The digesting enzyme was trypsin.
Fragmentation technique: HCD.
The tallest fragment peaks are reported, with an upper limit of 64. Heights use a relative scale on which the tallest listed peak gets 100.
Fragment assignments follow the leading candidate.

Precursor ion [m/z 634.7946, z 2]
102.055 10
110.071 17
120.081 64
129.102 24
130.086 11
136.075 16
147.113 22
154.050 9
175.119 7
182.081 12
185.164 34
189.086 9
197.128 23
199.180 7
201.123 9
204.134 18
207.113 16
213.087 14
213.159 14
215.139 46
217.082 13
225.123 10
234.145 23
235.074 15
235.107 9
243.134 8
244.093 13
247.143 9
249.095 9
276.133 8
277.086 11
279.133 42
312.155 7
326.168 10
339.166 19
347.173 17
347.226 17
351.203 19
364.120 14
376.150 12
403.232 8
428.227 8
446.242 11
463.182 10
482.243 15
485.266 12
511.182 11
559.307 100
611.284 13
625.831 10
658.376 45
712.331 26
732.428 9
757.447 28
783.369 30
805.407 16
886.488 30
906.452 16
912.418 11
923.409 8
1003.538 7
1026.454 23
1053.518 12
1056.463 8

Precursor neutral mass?
That works out to 1267.575 Da: (m/z − 1.00728) × 2.

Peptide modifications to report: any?
No, nothing to report.

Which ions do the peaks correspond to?
mz,ion
147.11,y1
204.13,y2
351.20,y3
482.24,y4
611.28,y5
712.33,y6
783.37,y7
912.42,y8
1026.45,y9
243.13,b2
129.10,y1-H2O
130.09,y1-NH3
225.12,b2-H2O
339.17,b3-H2O
102.06,a1
215.14,a2
120.08,Imm-F

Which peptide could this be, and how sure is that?
ELNEATEMFGK
P(correct): 99%
Likely interfering peptide: FSM(ox)EVVPDISK/2 at m/z 634.32, with y2 234.15, b2 235.11, y3 347.23, b4 511.18, y5 559.31, y6 658.38, y7 757.45, y8 886.49